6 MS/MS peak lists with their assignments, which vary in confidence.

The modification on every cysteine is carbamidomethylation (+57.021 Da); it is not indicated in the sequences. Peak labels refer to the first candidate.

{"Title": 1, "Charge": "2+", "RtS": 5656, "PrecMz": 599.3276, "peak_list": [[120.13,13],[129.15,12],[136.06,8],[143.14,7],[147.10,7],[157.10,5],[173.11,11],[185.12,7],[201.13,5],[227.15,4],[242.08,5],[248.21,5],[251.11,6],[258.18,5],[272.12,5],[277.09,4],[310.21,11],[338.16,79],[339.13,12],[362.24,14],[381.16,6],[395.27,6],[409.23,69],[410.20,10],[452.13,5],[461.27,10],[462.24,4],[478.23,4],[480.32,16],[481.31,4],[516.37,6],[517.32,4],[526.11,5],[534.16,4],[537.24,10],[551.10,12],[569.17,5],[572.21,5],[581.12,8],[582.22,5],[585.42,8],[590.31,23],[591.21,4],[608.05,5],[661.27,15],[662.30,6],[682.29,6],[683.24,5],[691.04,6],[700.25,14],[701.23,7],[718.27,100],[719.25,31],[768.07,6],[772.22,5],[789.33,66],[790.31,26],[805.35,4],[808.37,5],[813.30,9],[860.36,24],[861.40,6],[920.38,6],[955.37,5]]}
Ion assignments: 129.15 is y1-H2O | 147.10 is y1 | 248.21 is y2 | 310.21 is a3 | 338.16 is b3 | 362.24 is y3 | 381.16 is a4 | 395.27 is y8 2+ | 409.23 is b4 | 410.20 is b4 iso1 | 461.27 is y4 | 480.32 is b5 | 481.31 is b5 iso1 | 537.24 is b6 | 572.21 is y5-H2O | 661.27 is y6 | 662.30 is y6 iso1 | 700.25 is y7-H2O | 718.27 is y7 | 719.25 is y7 iso1 | 789.33 is y8 | 790.31 is y8 iso1 | 808.37 is a9 | 860.36 is y9 | 861.40 is y9 iso1
Best match: [Gln->pyro-Glu]-QLLAAGAEVNTK, probability 0.99
Backbone bonds with an ion: 8 of 11

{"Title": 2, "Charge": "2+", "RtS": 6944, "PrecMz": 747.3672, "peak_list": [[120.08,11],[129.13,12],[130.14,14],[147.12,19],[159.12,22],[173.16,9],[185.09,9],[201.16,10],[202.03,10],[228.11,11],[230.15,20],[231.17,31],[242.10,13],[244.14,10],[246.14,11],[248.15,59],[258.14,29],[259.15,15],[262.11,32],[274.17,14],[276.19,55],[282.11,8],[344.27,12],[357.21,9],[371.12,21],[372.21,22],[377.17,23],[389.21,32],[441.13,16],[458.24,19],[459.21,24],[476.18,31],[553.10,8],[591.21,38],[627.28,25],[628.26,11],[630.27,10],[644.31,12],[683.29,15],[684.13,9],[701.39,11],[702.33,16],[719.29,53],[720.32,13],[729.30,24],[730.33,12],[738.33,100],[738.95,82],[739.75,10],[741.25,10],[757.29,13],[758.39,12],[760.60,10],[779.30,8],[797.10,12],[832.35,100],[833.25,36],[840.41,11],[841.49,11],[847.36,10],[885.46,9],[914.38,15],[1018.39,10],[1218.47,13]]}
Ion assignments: 120.08 is F immonium | 129.13 is y1-H2O | 147.12 is y1 | 159.12 is W immonium | 244.14 is y2-H2O | 248.15 is a2 | 258.14 is b2-H2O | 262.11 is y2 | 276.19 is b2 | 371.12 is b3-H2O | 372.21 is b3-NH3 | 377.17 is y3 | 389.21 is b3 | 458.24 is b4-H2O or y4-H2O | 459.21 is b4-NH3 or y4-NH3 | 476.18 is y4 or b4 | 591.21 is y5 | 644.31 is b5-H2O | 683.29 is y11 2+ | 719.29 is y6 | 720.32 is y6 iso1 | 738.33 is prec-H2O 2+ | 757.29 is b6-H2O | 832.35 is y7 | 833.25 is y7 iso1 | 885.46 is b7-H2O | 1018.39 is y8 or b8 | 1218.47 is y10
Best match: QFISWLQDVDDK, probability 0.99
Backbone bonds with an ion: 9 of 11

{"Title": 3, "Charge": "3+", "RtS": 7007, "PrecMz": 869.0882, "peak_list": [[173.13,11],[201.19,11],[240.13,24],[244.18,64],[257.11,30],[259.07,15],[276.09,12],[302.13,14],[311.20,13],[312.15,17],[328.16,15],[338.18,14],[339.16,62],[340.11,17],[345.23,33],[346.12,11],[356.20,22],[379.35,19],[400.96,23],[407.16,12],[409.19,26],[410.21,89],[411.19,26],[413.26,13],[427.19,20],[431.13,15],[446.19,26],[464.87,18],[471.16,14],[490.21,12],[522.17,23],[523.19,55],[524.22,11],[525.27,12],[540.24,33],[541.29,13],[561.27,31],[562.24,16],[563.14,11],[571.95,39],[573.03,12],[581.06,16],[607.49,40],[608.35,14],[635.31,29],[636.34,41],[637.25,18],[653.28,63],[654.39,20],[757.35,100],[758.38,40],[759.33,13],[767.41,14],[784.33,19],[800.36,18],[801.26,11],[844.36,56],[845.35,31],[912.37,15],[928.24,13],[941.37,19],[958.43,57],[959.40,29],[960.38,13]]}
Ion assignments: 173.13 is y3 2+ | 244.18 is y2 | 257.11 is b2 | 328.16 is a3 or y3-NH3 | 339.16 is b3-NH3 | 345.23 is y3 | 356.20 is b3 | 379.35 is y7 2+ | 409.19 is b4-H2O | 427.19 is b4 | 446.19 is y4 | 523.19 is b5-NH3 | 524.22 is b5-NH3 iso1 | 540.24 is b5 | 541.29 is b5 iso1 | 561.27 is y5 | 635.31 is b6-H2O | 636.34 is b6-NH3 | 637.25 is b6-NH3 iso1 | 653.28 is b6 | 654.39 is b6 iso1 | 757.35 is y7 | 758.38 is y7 iso1 | 784.33 is b7 | 844.36 is y8 | 845.35 is y8 iso1 | 912.37 is b8 | 941.37 is y9-NH3 | 958.43 is y9 | 959.40 is y9 iso1
Best match: QQVALLMQM[Oxidation]TAEESANSPVDTTPK, probability 0.80 or QQVALLM[Oxidation]QMTAEESANSPVDTTPK, probability 0.20
Localization is not certain.

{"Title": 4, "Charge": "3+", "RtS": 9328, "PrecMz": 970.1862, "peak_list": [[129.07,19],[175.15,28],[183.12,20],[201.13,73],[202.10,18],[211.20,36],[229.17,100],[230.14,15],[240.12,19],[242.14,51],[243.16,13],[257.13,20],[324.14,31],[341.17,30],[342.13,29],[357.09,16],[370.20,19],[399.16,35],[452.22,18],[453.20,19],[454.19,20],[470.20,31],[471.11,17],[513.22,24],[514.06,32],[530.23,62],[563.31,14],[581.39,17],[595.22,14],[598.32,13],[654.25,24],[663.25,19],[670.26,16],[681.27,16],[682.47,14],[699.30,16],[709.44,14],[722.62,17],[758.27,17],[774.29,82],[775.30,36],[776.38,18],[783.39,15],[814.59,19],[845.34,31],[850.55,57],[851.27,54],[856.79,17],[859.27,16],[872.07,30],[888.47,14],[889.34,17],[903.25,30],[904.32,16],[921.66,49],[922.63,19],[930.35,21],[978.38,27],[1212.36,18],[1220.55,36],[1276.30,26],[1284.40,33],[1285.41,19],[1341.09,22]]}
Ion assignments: 175.15 is y1 | 201.13 is a2 | 229.17 is b2 | 324.14 is b3-H2O | 452.22 is b4-H2O or y7 2+ | 453.20 is b4-NH3 | 470.20 is b4 | 514.06 is y4 | 598.32 is b5 | 681.27 is b6-H2O | 699.30 is b6 | 722.62 is y12 2+ | 774.29 is y6 | 775.30 is y6 iso1 | 814.59 is y14 2+ | 856.79 is y23 3+ | 872.07 is y15 2+ | 903.25 is y7 | 904.32 is y7 iso1 | 921.66 is y16 2+ | 978.38 is y17 2+ | 1220.55 is y22 2+ | 1284.40 is y23 2+ | 1341.09 is y24 2+
Best match: EVIQQTLAAIVDAIKLDAIEPYHSDR, probability 0.99
Backbone bonds with an ion: 14 of 25

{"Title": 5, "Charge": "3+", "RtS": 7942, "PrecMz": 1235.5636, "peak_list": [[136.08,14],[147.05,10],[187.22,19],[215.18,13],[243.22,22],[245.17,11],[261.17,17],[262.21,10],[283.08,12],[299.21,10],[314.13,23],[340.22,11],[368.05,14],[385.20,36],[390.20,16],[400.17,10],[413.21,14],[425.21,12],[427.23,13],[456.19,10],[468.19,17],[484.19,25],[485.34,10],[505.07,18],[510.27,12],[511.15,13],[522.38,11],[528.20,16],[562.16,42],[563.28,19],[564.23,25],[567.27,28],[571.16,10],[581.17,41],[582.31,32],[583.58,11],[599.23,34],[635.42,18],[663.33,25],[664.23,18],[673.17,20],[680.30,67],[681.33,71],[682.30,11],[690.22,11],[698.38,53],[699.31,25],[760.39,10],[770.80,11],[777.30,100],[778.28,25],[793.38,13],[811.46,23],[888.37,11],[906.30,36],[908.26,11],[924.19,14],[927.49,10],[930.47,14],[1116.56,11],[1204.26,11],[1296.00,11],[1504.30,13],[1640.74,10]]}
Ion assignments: 136.08 is Y immonium | 147.05 is y1 | 215.18 is b2 | 261.17 is y2 | 390.20 is y3 | 400.17 is b4 | 505.07 is y4 | 510.27 is y9 2+ or b5-H2O | 511.15 is b5-NH3 | 528.20 is b5 | 562.16 is y5 | 563.28 is y5 iso1 | 581.17 is b6-H2O | 599.23 is b6 | 673.17 is y6-NH3 | 680.30 is b7-H2O | 681.33 is b7-NH3 or b13 2+ | 690.22 is y6 | 698.38 is b7 | 699.31 is b7 iso1 | 770.80 is y13 2+ | 777.30 is y7 | 778.28 is y7 iso1 | 811.46 is b15 2+ or y14-H2O 2+ | 888.37 is y8-H2O | 906.30 is y8 | 1116.56 is y10 | 1504.30 is y26 2+
Best match: TIANQAVPFSACTM[Oxidation]LLDSEVYNM[Oxidation]PLESQGDENK, probability 0.99
Backbone bonds with an ion: 15 of 32

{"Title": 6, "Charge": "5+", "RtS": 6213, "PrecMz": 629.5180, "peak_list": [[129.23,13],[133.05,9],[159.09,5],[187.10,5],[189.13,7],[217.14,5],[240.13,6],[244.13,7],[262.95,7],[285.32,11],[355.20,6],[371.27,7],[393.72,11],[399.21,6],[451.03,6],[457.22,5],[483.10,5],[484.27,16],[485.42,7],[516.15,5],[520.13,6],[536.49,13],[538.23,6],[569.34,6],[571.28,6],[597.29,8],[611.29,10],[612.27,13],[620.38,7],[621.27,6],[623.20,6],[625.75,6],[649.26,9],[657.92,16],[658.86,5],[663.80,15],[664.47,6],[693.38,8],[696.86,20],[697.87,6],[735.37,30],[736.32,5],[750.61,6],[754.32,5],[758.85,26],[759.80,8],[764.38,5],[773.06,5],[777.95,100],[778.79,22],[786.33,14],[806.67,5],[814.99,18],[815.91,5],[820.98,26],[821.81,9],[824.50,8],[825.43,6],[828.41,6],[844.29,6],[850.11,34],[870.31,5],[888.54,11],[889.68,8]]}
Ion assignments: 159.09 is W immonium | 371.27 is b3 | 393.72 is y6 2+ | 484.27 is b4 | 520.13 is y4 | 536.49 is y9 2+ | 597.29 is b5 | 649.26 is y5 | 657.92 is y11 2+ or y17-H2O 3+ | 663.80 is y17 3+ | 696.86 is y18 3+ | 735.37 is y19 3+ | 758.85 is y20 3+ | 777.95 is y21 3+ | 786.33 is y6 | 820.98 is y22 3+ | 824.50 is y14 2+ | 850.11 is y23 3+ | 888.54 is y15 2+
Best match: IKELISEGADVNVKDFAGWTALHEACNR, probability 0.99
Backbone bonds with an ion: 15 of 27

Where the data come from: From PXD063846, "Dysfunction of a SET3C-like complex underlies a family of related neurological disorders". Sample: Mus musculus. The sample: material: cells; treatment: bait: wild-type EGFP-ANKRD11. Protein cleavage by trypsin. Fragmentation was carried out by HCD. MS2 resolution: low (0.5 m/z tolerance).